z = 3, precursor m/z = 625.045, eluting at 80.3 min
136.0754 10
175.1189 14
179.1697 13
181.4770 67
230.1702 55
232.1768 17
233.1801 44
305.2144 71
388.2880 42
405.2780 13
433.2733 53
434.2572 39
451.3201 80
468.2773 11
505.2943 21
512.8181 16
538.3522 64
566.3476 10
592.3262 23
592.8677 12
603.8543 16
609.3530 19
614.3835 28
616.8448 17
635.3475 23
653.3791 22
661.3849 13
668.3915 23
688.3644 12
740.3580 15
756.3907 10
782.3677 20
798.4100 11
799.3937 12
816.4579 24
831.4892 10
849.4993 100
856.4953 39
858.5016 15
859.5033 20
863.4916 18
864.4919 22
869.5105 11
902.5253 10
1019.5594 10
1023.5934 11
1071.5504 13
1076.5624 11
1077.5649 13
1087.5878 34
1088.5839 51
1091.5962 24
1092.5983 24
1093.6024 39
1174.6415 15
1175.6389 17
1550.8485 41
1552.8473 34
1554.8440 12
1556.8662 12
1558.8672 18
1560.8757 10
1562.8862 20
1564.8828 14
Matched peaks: 305.21 = intact tag, 434.26 = b1, 451.32 = y1, 505.29 = b2, 512.82 = b4 2+, 538.35 = y2, 592.33 = b3, 653.38 = y3, 668.39 = b7 2+, 831.49 = y5-H2O, 849.50 = y5
Assignment: (tmtpro)-EASK(tmtpro)PVDSK(tmtpro), probability 99%
Molecular formula: C64[13C]21H144N14[15N]6O25; Theoretical neutral mass: 1872.1138 Da; Share of listed intensity explained: 29%; Bonds covered: 7 of 8; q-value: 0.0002; Protein match: Thrombospondin type-1 domain-containing protein 7A (Thsd7a, Q69ZU6); Protein's organism: Mus musculus; Measured neutral mass: 1872.113 Da; Residues whose order the peaks leave open: P5-V6

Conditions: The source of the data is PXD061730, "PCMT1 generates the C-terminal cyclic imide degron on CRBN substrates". The study's record names Homo sapiens and Mus musculus. The sample: run type: fraction series; material: hippocampus; tmt channels: wild type and Crbn knockout mice (4 each); fraction: 4. Proteins were digested with trypsin. The mass spectrometer used was Orbitrap Eclipse, with HCD as the fragmentation method.